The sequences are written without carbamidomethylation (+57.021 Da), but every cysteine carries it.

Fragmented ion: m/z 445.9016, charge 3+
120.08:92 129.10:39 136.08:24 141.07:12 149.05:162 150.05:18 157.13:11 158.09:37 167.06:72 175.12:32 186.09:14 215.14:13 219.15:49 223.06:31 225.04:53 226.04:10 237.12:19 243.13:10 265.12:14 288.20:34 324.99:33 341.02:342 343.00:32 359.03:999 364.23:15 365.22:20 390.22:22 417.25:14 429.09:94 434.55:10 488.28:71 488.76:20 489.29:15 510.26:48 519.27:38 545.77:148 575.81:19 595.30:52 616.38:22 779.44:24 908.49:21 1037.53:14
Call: NAIEEYKAELR
Reliability: 0.99
Other candidates: none close
Mods: none
Calculated monoisotopic mass: 1334.6830 Da
Precursor mass error: -0.0 ppm
Share of listed intensity explained: 13%
Bond coverage: 8 of 10
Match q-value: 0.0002
From protein: Phosphoenolpyruvate-protein phosphotransferase (VC_0965, Q9KTD7)
Position in protein: 404-414
Organism: Vibrio cholerae
Observed mass: 1334.683 Da
Order not fixed by the main ion series: N1-A2, K7-A8
Assigned peaks: 136.08 immonium Y | 158.09 a2+ | 175.12 y1+ | 186.09 b2+ | 288.20 y2+ | 390.22 y6++ | 417.25 y3+ | 510.26 y8-H2O++ | 519.27 y8++ | 575.81 y9++ | 616.38 y5+ | 779.44 y6+ | 908.49 y7+ | 1037.53 y8+

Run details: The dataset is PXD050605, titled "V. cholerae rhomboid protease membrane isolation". Source organism: Vibrio cholerae O1 biovar El Tor str. N16961. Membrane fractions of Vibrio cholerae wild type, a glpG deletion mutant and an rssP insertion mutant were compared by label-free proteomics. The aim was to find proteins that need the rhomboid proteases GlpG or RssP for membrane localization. Sample conditions: strain: N16961; material: membrane fraction; fraction: gel band 10. Digestion of the proteins employed trypsin. Recorded on Orbitrap Fusion Lumos.